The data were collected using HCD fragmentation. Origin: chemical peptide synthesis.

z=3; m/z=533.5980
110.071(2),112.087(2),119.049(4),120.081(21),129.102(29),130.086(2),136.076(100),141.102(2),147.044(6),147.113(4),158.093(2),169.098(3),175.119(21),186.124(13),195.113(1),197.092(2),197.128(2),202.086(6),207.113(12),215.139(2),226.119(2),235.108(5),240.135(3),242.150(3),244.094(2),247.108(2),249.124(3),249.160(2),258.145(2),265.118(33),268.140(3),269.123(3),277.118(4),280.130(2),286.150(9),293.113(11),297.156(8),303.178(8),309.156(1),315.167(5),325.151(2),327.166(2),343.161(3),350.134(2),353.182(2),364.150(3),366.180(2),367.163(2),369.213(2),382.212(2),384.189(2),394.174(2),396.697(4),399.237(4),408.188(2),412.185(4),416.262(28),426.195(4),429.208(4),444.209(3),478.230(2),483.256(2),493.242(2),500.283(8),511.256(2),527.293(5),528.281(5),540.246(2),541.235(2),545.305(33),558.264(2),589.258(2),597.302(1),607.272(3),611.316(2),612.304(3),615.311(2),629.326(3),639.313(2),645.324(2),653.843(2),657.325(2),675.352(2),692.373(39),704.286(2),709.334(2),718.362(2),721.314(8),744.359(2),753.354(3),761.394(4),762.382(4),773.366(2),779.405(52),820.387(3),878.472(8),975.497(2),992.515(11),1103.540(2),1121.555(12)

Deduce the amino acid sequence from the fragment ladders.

The uncharged mass of the precursor at m/z 533.5980 (3+) is 1597.772 Da.

y-ion ladder, read starting at the C-terminus, from H2O plus a proton (19.018):
y1 175.119: +156.101 = R
y2 303.178: +128.059 = Q
y3 416.262: +113.084 = L/I
y4 545.305: +129.043 = E
y5 692.373: +147.068 = F
y6 779.405: +87.032 = S
y7 878.472: +99.067 = V
y8 992.515: +114.043 = N
y9 1121.555: +129.040 = E
Gap from the last y ion to MH+: 477.22 = a stretch that the mass alone does not identify

b series | from N-terminus | start H+ (1.007):
b2 293.113: +292.106 = perhaps E + Y (order unknown)
b3 350.134: +57.021 = G
b4 478.230: +128.096 = K
b5 607.272: +129.042 = E
b6 721.314: +114.042 = N
b7 820.387: +99.073 = V

Partial sequence: {292.106}GKENVSFELQR. Read L as L or I.

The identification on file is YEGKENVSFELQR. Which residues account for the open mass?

YE accounts for the 292.106 gap (calc. 292.106).
Peptide mass: 1597.774 Da (calculated).

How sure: confident
Peak identities: 112.087: R-NH3 immonium, 120.081: F immonium, 136.076: Y immonium, 158.093: y1-NH3+, 175.119: y1+, 186.124: GK internal, 207.113: SF-CO internal, 235.108: SF internal, 240.135: KE-H2O internal, 242.150: LQ internal, 244.094: EN internal, 249.124: FE-CO internal, 258.145: KE internal, 265.118: a2+, 277.118: FE internal, 286.150: y2-NH3+, 293.113: b2+, 297.156: EGK-H2O internal, 303.178: y2+, 315.167: EGK internal, 325.151: ENV-H2O internal, 343.161: ENV internal, 350.134: b3+, 364.150: SFE internal, 399.237: y3-NH3+, 416.262: y3+, 429.208: GKEN internal, 444.209: EGKE internal, 478.230: b4+, 527.293: y4-H2O+, 528.281: y4-NH3+, 545.305: y4+, 589.258: b5-H2O+, 607.272: b5+, 645.324: y11-NH3++, 653.843: y11++, 675.352: y5-NH3+, 692.373: y5+, 704.286: b6-NH3+, 718.362: y12++, 721.314: b6+, 761.394: y6-H2O+, 762.382: y6-NH3+, 779.405: y6+, 820.387: b7+, 878.472: y7+, 975.497: y8-NH3+, 992.515: y8+, 1103.540: y9-H2O+, 1121.555: y9+